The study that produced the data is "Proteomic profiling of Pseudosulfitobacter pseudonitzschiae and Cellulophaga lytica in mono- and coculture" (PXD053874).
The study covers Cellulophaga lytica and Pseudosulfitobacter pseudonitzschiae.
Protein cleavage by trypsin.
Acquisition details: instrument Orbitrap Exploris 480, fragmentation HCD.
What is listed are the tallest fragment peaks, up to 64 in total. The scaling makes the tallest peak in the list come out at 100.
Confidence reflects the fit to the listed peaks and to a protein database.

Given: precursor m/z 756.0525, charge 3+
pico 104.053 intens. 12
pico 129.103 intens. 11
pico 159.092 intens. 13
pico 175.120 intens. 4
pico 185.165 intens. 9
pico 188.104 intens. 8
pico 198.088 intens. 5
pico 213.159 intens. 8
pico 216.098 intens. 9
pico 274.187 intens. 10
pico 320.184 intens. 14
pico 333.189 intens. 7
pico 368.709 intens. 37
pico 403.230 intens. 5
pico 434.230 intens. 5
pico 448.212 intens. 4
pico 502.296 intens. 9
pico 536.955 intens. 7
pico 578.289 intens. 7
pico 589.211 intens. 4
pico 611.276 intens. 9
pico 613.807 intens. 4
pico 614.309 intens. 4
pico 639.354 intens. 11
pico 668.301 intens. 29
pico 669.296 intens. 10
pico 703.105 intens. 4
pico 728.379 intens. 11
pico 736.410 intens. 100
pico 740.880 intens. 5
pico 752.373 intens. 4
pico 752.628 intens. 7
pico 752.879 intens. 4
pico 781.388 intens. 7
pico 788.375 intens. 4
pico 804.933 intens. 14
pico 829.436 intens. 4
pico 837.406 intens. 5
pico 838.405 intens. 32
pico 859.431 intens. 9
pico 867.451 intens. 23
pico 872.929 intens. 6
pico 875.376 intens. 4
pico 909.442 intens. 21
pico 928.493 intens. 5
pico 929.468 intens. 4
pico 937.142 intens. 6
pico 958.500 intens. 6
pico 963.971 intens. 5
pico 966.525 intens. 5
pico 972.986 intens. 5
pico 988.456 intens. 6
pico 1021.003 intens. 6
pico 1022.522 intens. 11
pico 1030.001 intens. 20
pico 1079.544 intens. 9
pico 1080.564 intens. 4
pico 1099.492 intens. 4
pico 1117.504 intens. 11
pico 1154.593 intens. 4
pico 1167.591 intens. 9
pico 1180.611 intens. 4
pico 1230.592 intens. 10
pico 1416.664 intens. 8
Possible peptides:
- VLESDLMAVQSALAGIGYDTGR, very high
Modified residues: none
Elemental formula: C97H160N26O34S
Monoisotopic mass: 2265.1311 Da
Share of listed intensity explained: 28%
Backbone bonds with an ion: 14 of 21
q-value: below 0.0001
Species: Cellulophaga lytica
Residues the ladder does not order: V1-L2, E3-M7, S11-A12, T20-G21
Labelled peaks: 175.12 -> y1, 333.19 -> y3, 448.21 -> y4, 611.28 -> y5, 668.30 -> y6, 781.39 -> y7, 838.41 -> y8, 909.44 -> y9, 1022.52 -> y10, 1180.61 -> y12, 213.16 -> b2, 788.38 -> b7, 859.43 -> b8, 958.50 -> b9, 216.10 -> y4-17^2, 185.17 -> a2, 104.05 -> Imm-M
Probably mixed in: NTDEEKSALELWKEALSNVMPHVEVR (4+), giving 274.19 -> y2, 403.23 -> y3, 502.30 -> y4, 589.21 -> b5, 639.35 -> y5, 736.41 -> y6, 867.45 -> y7, 875.38 -> b8, 966.53 -> y8, 988.46 -> b9, 1080.56 -> y9, 1117.50 -> b10, 1167.59 -> y10, 1230.59 -> b11, 1416.66 -> b12